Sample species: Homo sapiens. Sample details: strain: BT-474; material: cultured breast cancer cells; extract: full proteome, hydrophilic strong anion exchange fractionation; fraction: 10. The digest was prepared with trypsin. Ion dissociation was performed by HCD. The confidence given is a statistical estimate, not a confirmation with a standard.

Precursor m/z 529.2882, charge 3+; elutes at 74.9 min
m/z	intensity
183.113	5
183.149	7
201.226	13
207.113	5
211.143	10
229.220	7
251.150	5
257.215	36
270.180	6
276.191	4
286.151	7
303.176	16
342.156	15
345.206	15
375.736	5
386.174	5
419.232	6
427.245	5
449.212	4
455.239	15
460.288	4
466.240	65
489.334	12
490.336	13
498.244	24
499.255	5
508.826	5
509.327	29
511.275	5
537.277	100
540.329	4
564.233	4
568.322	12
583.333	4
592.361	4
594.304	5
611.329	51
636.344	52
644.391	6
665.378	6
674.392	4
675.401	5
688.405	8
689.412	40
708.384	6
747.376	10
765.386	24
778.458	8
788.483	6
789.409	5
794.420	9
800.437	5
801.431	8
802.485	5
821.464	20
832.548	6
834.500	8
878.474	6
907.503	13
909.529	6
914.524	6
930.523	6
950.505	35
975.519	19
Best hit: (carb)-LGFHLPLEVAYQR
Match confidence: 0.99
Elemental formula: C74H112N20O19 | Precursor mass error: +1.0 ppm | Explained intensity: 57% | Source protein: Plectin (PLEC, Q15149) | Position in protein: 3951-3963 | Taxon: Homo sapiens
Explained peaks:
y4	537.277
y3	466.240
y5	636.344
b5	611.329
b8	950.505
y6	765.386
b4	498.244
b7	821.464
y8	975.519
y2	303.176
int(GFH)	342.156
int(GFHL)	455.239
int(LP)	211.143
y6-H2O	747.376
int(LP-CO)	183.149
y2-NH3	286.151
y7	878.474
b6	708.384
int(HL)	251.150
y3-NH3	449.212
a5	583.333